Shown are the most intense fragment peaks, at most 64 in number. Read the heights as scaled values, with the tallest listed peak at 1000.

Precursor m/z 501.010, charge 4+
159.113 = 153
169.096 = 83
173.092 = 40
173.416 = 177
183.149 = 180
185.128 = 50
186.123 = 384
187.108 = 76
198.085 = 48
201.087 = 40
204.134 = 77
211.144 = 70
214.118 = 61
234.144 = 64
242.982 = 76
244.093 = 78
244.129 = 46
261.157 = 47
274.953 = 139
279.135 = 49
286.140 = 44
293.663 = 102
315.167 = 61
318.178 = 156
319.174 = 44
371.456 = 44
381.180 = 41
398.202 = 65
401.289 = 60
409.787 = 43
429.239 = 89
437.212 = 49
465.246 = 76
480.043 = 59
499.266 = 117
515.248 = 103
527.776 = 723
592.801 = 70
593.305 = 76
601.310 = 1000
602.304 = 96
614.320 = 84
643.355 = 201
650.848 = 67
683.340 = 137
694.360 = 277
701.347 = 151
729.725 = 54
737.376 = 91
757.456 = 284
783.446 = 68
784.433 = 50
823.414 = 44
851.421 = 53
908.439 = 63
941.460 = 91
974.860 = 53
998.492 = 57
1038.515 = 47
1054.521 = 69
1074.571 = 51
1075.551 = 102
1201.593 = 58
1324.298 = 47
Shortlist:
  AEKDAVSVFGFRTQFGGGK: very high, 99%
Chemical formula: C90H137N25O27 | Calculated mass: 2000.0116 Da | Intensity explained: 53% | Cleavages seen: 13 of 18 | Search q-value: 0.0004 | Observed mass: 2000.011 Da
Marked peaks: 173.092 = a2; 186.123 = y2-H2O; 187.108 = y2-NH3; 201.087 = b2; 204.134 = y2; 244.129 = y3-NH3; 261.157 = y3; 286.140 = int(DAV); 315.167 = int(KDA); 318.178 = y4; 465.246 = y5; 499.266 = y9^2; 515.248 = b5; 527.776 = y10^2; 592.801 = y11-NH3^2; 593.305 = y6; 601.310 = y11^2; 614.320 = b6; 650.848 = y12^2; 683.340 = b7-H2O; 694.360 = y7; 701.347 = b7

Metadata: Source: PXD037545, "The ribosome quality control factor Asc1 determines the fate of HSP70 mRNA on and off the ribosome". Origin (species): Saccharomyces cerevisiae. Proteolysis was carried out with trypsin. Recorded on Orbitrap Fusion.